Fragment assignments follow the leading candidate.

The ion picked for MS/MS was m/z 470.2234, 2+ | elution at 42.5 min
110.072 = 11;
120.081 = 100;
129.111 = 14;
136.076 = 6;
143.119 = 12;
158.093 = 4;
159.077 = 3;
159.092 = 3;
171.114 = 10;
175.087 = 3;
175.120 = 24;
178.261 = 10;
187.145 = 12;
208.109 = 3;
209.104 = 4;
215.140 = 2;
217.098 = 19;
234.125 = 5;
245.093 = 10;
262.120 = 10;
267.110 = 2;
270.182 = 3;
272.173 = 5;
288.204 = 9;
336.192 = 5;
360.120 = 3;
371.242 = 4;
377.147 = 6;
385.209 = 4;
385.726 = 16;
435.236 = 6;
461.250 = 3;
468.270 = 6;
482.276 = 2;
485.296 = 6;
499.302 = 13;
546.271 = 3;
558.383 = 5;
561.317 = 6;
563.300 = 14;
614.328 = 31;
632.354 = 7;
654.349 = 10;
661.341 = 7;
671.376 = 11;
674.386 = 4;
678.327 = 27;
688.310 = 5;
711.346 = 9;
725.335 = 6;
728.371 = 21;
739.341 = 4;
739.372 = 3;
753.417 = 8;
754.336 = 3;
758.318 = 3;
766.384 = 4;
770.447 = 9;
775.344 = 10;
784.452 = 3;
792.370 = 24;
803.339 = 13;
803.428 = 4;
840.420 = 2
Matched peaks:
- 175.120: y1
- 288.204: y2
- 435.236: y3
- 563.300: y4
- 678.327: y5
- 792.370: y6
- 262.120: b2
- 377.147: b3
- 158.093: y1-NH3
- 371.242: y3-CH4SO
- 499.302: y4-CH4SO
- 546.271: y4-NH3
- 614.328: y5-CH4SO
- 728.371: y6-CH4SO
- 775.344: y6-NH3
- 245.093: b2-NH3
- 360.120: b3-NH3
- 234.125: a2
- 120.081: immonium F
Proposed sequence: FNDQM[+15.9949]LR
Conf.: very strong
Formula: C39H62N12O13S; Error: +4.5 ppm; Intensity explained: 53%; Backbone bonds with an ion: 6 of 6; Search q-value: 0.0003; Protein match: Hypothetical conserved protein (RHE_PD00232, Q8KLC1); Organism: Rhizobium etli; Residues the ladder does not order: none

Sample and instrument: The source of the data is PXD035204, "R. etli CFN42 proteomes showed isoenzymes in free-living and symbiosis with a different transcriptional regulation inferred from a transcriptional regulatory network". Sample source (organism): Rhizobium etli CFN 42. Sample details: strain: CFN42; material: bacteroids from root nodules; setting: symbiosis with Phaseolus vulgaris; time: 18 days post-inoculation. Digestion was done with trypsin. Precursors were fragmented using HCD; instrument: LTQ.